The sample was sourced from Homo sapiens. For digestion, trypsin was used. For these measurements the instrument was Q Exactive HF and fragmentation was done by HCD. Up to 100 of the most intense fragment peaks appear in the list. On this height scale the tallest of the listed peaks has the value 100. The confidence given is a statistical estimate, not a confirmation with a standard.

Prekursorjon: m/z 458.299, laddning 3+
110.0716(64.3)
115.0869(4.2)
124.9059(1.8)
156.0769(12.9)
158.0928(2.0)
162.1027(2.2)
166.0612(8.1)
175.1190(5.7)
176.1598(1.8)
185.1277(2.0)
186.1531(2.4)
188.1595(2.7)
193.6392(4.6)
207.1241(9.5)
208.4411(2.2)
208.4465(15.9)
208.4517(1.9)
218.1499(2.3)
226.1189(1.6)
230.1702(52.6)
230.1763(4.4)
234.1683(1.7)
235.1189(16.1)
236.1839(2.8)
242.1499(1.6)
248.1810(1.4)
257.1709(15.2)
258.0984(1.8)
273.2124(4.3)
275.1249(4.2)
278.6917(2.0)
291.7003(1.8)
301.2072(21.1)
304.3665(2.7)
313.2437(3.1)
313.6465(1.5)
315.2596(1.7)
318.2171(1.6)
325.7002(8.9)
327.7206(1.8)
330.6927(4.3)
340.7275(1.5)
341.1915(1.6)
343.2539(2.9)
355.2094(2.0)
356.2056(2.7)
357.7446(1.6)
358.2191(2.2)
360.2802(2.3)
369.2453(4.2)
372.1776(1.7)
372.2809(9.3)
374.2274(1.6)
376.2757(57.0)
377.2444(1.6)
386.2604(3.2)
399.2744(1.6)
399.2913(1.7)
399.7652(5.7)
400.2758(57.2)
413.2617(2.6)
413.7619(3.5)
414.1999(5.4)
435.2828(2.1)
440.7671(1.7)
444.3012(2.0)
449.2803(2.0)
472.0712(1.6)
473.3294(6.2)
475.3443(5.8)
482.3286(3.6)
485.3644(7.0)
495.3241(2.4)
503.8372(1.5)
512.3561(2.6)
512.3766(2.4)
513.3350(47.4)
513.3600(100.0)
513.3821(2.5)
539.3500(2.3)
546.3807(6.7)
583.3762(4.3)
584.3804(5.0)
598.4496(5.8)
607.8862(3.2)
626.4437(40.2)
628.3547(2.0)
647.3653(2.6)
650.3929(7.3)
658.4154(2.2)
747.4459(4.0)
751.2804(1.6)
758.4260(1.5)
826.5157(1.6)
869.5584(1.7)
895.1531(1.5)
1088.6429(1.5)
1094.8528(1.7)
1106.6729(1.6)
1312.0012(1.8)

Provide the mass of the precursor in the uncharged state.
Result 1371.875 Da; calc: (m/z − 1.00728) × 3.

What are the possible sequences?
#1 (tmt)-AVLIPHHK(tmt) (0.99)

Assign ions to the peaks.
376.2757 y1; 513.3350 y2; 257.1709 y2^2; 650.3929 y3; 325.7002 y3^2; 747.4459 y4; 374.2274 y4^2; 301.2072 b1; 400.2758 b2; 513.3600 b3; 626.4437 b4; 495.3241 y2-H2O; 273.2124 a1; 372.2809 a2; 485.3644 a3; 598.4496 a4; 207.1241 PH-CO internal; 235.1189 PH internal; 275.1249 HH internal; 372.1776 PHH internal; 110.0716 imm(H); 230.1702 tag ion

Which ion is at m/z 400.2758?
Ion b2 is the peak at m/z 400.2758: the first 2 residues (AV), charge 1+.